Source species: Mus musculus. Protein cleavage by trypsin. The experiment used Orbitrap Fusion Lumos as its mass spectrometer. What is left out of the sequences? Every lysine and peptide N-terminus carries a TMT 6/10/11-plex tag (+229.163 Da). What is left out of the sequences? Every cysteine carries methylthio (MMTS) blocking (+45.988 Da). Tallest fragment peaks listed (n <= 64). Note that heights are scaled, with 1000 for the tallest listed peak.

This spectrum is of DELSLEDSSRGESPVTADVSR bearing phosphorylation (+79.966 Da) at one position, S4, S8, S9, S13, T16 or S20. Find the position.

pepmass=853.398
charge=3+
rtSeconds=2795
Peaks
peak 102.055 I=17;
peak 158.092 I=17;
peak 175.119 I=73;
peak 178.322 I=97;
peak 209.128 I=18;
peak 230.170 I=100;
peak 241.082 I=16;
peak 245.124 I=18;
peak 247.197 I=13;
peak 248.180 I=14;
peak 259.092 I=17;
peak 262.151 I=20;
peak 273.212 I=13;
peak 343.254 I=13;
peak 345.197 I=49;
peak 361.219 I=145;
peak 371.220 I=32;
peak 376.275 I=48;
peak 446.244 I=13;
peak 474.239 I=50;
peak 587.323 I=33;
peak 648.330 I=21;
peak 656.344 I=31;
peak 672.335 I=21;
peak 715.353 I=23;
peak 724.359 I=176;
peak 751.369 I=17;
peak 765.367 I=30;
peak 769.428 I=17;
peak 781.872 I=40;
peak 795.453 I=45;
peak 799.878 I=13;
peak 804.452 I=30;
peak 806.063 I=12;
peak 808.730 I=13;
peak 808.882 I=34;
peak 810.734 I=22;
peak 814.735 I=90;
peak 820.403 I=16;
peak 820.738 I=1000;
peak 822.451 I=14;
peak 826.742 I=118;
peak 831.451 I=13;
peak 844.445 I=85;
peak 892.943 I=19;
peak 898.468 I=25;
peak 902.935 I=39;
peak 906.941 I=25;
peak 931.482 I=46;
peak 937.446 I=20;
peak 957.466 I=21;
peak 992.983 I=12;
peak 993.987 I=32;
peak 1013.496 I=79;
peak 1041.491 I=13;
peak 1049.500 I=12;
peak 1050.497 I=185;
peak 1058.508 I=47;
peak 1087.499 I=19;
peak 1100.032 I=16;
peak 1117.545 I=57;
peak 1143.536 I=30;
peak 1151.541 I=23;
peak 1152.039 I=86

Localization to S4 is in line with y14^2+ at 724.359, y15^2+ at 781.872 and y17^2+ at 902.935; localization to S8 is not. y14^2+ at 724.359, y15^2+ at 781.872 and y17^2+ at 902.935 can be explained by S4 but not by S9. Agreement with y14^2+ at 724.359, y9 at 931.482 and y11 at 1117.545 is found for S4 but not for S13. The location is S4: DELS[Phospho]LEDSSRGESPVTADVSR.

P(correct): 99%
Explained peaks:
102.055 → immonium E
158.092 → y1-NH3
175.119 → y1
230.170 → tag ion
245.124 → y2-NH3
262.151 → y2
345.197 → b1
361.219 → y3
446.244 → a2
474.239 → b2
587.323 → b3
648.330 → y6
656.344 → b4-H3PO4
672.335 → b10-H3PO4^2+
715.353 → y14-H2O^2+
724.359 → y14^2+
765.367 → b12-H3PO4^2+
769.428 → b5-H3PO4
781.872 → y15^2+
808.882 → b13-H3PO4^2+
820.738 → parent-H3PO4^3+
844.445 → y8
898.468 → b6-H3PO4
902.935 → y17^2+
906.941 → b15-H3PO4^2+
931.482 → y9
937.446 → y18-H3PO4^2+
957.466 → b16-H3PO4^2+
992.983 → b17-H3PO4^2+
993.987 → y19-H3PO4^2+
1013.496 → b7-H3PO4
1050.497 → b18-H3PO4^2+
1058.508 → y20-H3PO4^2+
1100.032 → b19-H3PO4^2+
1117.545 → y11